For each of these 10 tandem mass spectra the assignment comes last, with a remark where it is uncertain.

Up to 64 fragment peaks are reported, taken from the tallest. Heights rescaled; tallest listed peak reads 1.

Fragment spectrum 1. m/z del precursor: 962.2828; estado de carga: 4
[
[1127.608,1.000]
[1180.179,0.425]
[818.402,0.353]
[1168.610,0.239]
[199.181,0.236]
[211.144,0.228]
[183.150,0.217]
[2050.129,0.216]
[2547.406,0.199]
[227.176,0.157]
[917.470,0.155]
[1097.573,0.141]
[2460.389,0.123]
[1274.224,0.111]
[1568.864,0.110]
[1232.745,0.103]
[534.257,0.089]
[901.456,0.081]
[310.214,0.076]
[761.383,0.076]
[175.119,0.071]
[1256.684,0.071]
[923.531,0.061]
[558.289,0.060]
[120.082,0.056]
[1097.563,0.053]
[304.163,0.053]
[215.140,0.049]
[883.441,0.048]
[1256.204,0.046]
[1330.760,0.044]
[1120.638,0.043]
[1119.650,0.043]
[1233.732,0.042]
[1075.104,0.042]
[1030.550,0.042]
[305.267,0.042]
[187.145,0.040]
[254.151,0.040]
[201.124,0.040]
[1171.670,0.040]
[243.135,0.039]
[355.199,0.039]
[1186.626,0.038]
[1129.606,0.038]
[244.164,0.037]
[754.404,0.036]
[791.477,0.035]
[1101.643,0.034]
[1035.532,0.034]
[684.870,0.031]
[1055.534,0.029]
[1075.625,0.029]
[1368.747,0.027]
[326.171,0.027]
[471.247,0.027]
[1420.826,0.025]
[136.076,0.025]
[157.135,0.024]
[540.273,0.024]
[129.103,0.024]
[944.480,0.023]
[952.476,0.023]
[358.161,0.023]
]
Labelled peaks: 175.119 y1 | 183.150 internal PI-CO | 187.145 internal LT-CO | 199.181 a2 | 201.124 internal SL | 211.144 internal PI | 215.140 internal LT | 227.176 b2 | 243.135 internal LE | 304.163 y2 | 310.214 internal PIV | 358.161 internal LED | 471.247 b4 | 534.257 y4 | 540.273 b5-H2O | 754.404 b7-H2O | 761.383 y6 | 818.402 y7 | 883.441 b8-H2O | 901.456 b8 | 917.470 y8 | 1030.550 y9 | 1075.104 y20(2+) | 1097.573 b10-H2O | 1127.608 y10 | 1168.610 b11-H2O | 1171.670 y22-NH3(2+) | 1180.179 y22(2+) | 1186.626 b11 | 1274.224 y24(2+) | 1330.760 y25(2+) | 1368.747 b13-H2O | 1568.864 y15 | 2050.129 y19 | 2460.389 y23 | 2547.406 y24
Best match: LLEDSLTEITALSTPIVPIRN[Deamidated]GISALPLVGNLTEER [90%]
Error: -0.4 ppm

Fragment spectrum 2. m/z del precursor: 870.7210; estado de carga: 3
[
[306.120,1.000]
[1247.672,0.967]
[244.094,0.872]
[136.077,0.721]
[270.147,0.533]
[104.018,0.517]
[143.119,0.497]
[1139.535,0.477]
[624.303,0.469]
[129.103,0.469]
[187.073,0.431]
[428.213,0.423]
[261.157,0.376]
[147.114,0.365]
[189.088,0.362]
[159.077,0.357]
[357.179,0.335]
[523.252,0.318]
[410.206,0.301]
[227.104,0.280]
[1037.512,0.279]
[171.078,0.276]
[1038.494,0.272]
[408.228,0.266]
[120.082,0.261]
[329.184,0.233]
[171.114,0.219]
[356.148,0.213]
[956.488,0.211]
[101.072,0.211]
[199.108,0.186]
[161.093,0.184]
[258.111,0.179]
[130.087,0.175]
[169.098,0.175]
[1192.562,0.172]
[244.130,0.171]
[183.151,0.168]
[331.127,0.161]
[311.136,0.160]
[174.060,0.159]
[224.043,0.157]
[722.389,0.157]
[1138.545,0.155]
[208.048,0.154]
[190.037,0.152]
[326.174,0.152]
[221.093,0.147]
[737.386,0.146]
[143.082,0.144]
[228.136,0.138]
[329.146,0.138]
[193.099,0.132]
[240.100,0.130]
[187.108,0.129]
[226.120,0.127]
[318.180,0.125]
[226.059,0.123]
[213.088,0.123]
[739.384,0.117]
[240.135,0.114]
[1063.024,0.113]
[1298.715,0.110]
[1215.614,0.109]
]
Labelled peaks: 101.072 Q immonium | 120.082 F immonium | 129.103 y1-H2O | 130.087 y1-NH3 | 136.077 Y immonium | 147.114 y1 | 161.093 a2 | 171.078 b2-H2O | 189.088 b2 | 244.130 y2-NH3 | 261.157 y2 | 270.147 b3-H2O | 331.127 internal SDQ | 357.179 b4-H2O | 408.228 y3 | 428.213 b5-H2O | 523.252 y4 | 624.303 y5 | 737.386 y6 | 1138.545 y10
Best match: STVSAFSDQYQ[Deamidated]QETGDQLTDFNK [25%] or STVSAFSDQYQQETGDQ[Deamidated]LTDFNK [25%] or STVSAFSDQYQQ[Deamidated]ETGDQLTDFNK [20%] or STVSAFSDQ[Deamidated]YQQETGDQLTDFNK [15%]
Positional isomers that this scan does not fully resolve.

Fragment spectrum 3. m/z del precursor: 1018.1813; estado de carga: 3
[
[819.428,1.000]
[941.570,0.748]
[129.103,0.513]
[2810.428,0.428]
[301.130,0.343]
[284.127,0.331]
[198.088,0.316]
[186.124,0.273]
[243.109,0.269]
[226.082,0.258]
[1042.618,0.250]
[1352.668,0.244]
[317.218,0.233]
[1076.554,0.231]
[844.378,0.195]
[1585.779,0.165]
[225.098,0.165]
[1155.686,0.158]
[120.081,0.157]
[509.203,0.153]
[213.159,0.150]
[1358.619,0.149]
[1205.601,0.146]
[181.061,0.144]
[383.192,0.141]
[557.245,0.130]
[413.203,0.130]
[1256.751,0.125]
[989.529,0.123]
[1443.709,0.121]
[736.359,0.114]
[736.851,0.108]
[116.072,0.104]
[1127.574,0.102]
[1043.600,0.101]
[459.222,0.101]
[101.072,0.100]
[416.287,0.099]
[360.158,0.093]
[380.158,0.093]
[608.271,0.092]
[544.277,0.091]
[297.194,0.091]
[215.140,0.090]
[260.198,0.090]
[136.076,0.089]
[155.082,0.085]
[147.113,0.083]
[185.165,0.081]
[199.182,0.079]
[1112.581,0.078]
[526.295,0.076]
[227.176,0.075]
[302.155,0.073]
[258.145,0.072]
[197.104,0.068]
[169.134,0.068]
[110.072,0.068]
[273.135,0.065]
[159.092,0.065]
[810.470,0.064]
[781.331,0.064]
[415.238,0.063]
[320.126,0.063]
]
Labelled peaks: 101.072 Q immonium | 110.072 H immonium | 120.081 F immonium | 129.103 y1-H2O | 136.076 Y immonium | 147.113 y1 | 258.145 y2-H2O | 273.135 a2 | 301.130 b2 | 544.277 internal PGFLE | 736.359 b12(2+) | 819.428 y7 | 844.378 b7 | 989.529 y9 | 1076.554 y10 | 1205.601 y11 | 1352.668 y12 | 1358.619 b11 | 1443.709 b25-NH3(2+)
Best match: YHGQMNIKEEQIILFESGIPGFLEEK isolated at M+3 [70%] or YHGQMNIKEEQ[Deamidated]IILFESGIPGFLEEK isolated at M+2 [20%]
The extra dalton could be deamidation or an isotope peak.

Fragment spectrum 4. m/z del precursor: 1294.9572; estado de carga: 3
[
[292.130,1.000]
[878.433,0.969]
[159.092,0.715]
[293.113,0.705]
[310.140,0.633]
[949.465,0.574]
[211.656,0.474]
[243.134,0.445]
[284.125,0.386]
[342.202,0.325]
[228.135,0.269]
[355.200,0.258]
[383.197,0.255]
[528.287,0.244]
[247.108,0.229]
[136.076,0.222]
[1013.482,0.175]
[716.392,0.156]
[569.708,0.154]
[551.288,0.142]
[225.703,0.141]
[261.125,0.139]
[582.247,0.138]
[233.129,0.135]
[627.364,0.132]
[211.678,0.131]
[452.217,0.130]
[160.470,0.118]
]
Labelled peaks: 136.076 Y immonium | 159.092 W immonium | 228.135 internal VQ | 233.129 internal PY-CO | 243.134 b2 | 261.125 internal PY | 284.125 internal PEG | 292.130 y2-H2O | 293.113 y2-NH3 | 310.140 y2 | 342.202 b3 | 528.287 b4 | 878.433 y8 | 949.465 y9 | 1013.482 b8
Best match: EIVWVQEEPQNMGAWGYISPYLTEIAPEGVSVQY [60%]

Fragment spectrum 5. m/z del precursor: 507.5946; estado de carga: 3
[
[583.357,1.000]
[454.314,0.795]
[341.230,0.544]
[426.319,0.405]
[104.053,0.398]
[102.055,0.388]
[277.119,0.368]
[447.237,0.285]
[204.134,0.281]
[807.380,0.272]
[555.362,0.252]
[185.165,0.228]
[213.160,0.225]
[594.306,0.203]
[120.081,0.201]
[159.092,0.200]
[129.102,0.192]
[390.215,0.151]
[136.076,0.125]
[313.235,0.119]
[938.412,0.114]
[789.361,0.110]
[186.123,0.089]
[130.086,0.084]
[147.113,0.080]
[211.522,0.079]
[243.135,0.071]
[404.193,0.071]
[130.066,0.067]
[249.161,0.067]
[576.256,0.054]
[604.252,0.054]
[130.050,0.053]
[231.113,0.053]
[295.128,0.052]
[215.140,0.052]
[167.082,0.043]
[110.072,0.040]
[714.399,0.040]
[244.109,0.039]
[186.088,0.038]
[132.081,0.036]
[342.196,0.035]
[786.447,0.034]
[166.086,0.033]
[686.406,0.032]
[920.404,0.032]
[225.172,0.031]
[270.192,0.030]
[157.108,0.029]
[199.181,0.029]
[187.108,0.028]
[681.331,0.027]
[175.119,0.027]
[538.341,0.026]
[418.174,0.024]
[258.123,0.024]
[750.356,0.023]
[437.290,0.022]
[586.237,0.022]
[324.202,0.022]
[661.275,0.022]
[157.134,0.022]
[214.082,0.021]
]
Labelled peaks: 102.055 E immonium | 104.053 M immonium | 120.081 F immonium | 129.102 y1-H2O | 130.086 y1-NH3 | 147.113 y1 | 159.092 W immonium | 186.123 y2-H2O | 187.108 y2-NH3 | 204.134 y2 | 214.082 internal GS[Dehydrated]S | 215.140 internal IE-CO | 243.135 internal IE | 244.109 internal GW | 270.192 b2 | 313.235 a3 | 324.202 b3-NH3 | 341.230 b3 | 390.215 y3 | 404.193 y8(2+) | 426.319 a4 | 437.290 b4-NH3 | 447.237 y4 | 454.314 b4 | 555.362 a5 | 583.357 b5 | 594.306 y5 | 681.331 y6 | 686.406 a6 | 714.399 b6 | 750.356 y7 | 789.361 y8-H2O | 807.380 y8 | 920.404 y9-H2O | 938.412 y9
Best match: RLAIEMGS[Dehydrated]SFGWGK [80%] or RLAIEMGSS[Dehydrated]FGWGK [10%]
Positional isomers that this scan does not fully resolve.

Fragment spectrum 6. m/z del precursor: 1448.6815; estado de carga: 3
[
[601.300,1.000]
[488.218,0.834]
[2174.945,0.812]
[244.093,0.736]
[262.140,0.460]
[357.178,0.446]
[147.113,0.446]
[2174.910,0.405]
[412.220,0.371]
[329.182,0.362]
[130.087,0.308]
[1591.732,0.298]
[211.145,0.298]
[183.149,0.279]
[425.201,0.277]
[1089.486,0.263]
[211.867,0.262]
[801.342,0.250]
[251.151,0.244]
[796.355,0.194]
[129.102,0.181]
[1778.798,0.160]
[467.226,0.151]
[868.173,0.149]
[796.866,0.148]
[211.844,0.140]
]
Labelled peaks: 129.102 y1-H2O | 130.087 y1-NH3 | 147.113 y1 | 183.149 internal PL-CO | 211.145 internal PL | 244.093 b3 | 251.151 internal HI | 262.140 y2 | 329.182 a4 | 357.178 b4 | 425.201 y3 | 467.226 internal ITDH | 488.218 b5 | 601.300 b6 | 796.355 y14(2+) | 801.342 y7 | 1591.732 y14 | 2174.945 y20
Best match: AGDLMIITDHINFMGTNPLIGPNEADFGARFPDMSSAYDK isolated at M+2 [90%]

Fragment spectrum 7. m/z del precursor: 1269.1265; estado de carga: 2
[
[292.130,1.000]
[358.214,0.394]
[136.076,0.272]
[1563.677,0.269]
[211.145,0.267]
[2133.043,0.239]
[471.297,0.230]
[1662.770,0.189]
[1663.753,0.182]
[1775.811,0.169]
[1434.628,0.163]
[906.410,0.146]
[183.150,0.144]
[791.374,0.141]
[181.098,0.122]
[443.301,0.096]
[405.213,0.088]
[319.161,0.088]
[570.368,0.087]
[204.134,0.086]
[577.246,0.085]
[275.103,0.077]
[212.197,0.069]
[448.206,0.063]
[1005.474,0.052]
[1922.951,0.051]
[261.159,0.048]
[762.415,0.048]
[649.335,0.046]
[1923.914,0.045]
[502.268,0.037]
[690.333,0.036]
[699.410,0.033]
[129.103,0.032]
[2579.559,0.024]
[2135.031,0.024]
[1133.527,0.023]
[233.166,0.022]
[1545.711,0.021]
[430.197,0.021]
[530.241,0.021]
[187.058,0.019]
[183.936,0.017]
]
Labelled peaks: 129.103 y1-H2O | 136.076 Y immonium | 183.150 internal IP-CO | 204.134 y2 | 211.145 internal IP | 233.166 internal LF-CO | 261.159 internal LF | 275.103 b2-NH3 | 292.130 b2 | 319.161 y3 | 358.214 internal PLF | 405.213 b3 | 430.197 y4-H2O | 448.206 y4 | 471.297 internal IPLF | 502.268 b4 | 570.368 internal PLFIV | 577.246 y5 | 690.333 y6 | 699.410 internal PLFIVE | 762.415 b6 | 791.374 y7 | 906.410 y8 | 1005.474 y9 | 1133.527 y11 | 1434.628 y14 | 1563.677 y15 | 1662.770 y16 | 1775.811 y17 | 2133.043 y20
Best match: YQIPLFIVEN[Ammonia-loss]GFGAVDTLEEDGK [70%]

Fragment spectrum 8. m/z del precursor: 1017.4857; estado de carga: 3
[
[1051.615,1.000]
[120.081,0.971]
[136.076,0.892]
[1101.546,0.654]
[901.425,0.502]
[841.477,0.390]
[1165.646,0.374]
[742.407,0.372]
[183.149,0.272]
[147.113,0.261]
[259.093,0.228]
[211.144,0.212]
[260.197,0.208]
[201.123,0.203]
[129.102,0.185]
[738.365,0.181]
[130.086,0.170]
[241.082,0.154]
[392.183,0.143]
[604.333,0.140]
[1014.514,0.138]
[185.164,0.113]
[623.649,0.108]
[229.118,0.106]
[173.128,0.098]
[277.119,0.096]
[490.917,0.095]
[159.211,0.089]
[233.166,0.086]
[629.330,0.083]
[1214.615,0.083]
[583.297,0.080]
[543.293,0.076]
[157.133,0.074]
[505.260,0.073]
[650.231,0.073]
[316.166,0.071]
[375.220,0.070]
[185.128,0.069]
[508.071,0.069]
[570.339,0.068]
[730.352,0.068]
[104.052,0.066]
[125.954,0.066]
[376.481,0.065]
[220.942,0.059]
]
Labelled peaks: 120.081 F immonium | 129.102 y1-H2O | 130.086 y1-NH3 | 136.076 Y immonium | 147.113 y1 | 201.123 a2 | 229.118 b2 | 241.082 internal EE-H2O | 259.093 internal EE | 260.197 y2 | 277.119 internal EF | 375.220 y3 | 392.183 b3 | 505.260 b4 | 604.333 b5 | 738.365 y6 | 901.425 y7 | 1014.514 y8 | 1101.546 y9
Best match: LDYLVENQYYEEEFLSLYSFEDIK isolated at M+1 [85%]

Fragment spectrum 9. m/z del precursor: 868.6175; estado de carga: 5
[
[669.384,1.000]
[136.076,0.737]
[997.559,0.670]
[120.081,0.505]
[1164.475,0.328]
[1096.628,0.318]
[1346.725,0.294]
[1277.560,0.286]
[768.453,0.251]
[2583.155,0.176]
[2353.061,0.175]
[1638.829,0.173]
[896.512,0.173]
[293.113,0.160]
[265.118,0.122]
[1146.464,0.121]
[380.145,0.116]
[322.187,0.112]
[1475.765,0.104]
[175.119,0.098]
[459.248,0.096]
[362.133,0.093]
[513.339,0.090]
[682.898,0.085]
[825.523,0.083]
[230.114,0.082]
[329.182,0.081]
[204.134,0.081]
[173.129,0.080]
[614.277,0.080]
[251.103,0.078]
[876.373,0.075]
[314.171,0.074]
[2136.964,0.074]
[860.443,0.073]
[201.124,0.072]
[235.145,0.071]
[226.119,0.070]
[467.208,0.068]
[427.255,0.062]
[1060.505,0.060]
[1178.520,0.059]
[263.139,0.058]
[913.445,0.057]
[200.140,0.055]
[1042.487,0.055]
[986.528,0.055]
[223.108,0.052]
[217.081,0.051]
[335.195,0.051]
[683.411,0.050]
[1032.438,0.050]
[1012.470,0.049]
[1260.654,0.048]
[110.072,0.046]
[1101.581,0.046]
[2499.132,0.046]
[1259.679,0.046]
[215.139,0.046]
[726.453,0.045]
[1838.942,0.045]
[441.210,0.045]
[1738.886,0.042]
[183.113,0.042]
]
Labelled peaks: 110.072 H immonium | 120.081 F immonium | 136.076 Y immonium | 173.129 internal IS-CO | 175.119 y1 | 183.113 internal IS-H2O | 201.124 internal IS | 217.081 internal SE | 223.108 internal SY-CO | 230.114 internal TQ | 235.145 internal VY-CO | 251.103 internal SY | 263.139 internal VY | 265.118 internal YT | 293.113 internal YE | 322.187 y2 | 329.182 internal VTQ | 335.195 y5(2+) | 362.133 internal YES-H2O | 380.145 internal YES | 459.248 y3 | 467.208 b4 | 614.277 b5 | 669.384 y5 | 768.453 y6 | 860.443 y14-H2O(2+) | 876.373 b7 | 896.512 y7 | 997.559 y8 | 1096.628 y9 | 1146.464 b10-H2O | 1164.475 b10 | 1277.560 b11 | 1346.725 y11 | 1475.765 y12 | 1638.829 y13 | 1838.942 y15 | 2353.061 b20 | 2583.155 b22-H2O
Best match: TPMHFFDSSNLYTPNRDISEFTVYESYVTQVPLHFR isolated at M+1 [99%]

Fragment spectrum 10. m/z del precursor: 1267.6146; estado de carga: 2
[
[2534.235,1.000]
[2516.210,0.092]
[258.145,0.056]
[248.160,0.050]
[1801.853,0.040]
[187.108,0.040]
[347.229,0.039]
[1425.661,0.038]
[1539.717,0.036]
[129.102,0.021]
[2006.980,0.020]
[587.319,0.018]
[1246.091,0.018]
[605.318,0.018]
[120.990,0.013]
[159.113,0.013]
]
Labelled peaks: 129.102 y1-H2O | 159.113 a2 | 187.108 b2 | 248.160 y2 | 258.145 b3 | 347.229 y3 | 587.319 b6-H2O | 1425.661 y12 | 1539.717 y13 | 1801.853 y15 | 2534.235 precursor
Best match: SVAFSLQYVNPEQTLTEEEVTK and a sodium ion in place of a proton (+21.982 Da), position not fixed by the fragments [40%]

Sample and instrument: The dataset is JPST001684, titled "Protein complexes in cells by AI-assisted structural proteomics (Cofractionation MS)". The specimen is from Bacillus subtilis subsp. subtilis str. 168. The protein sample was treated with trypsin for digestion. Measured on Q Exactive.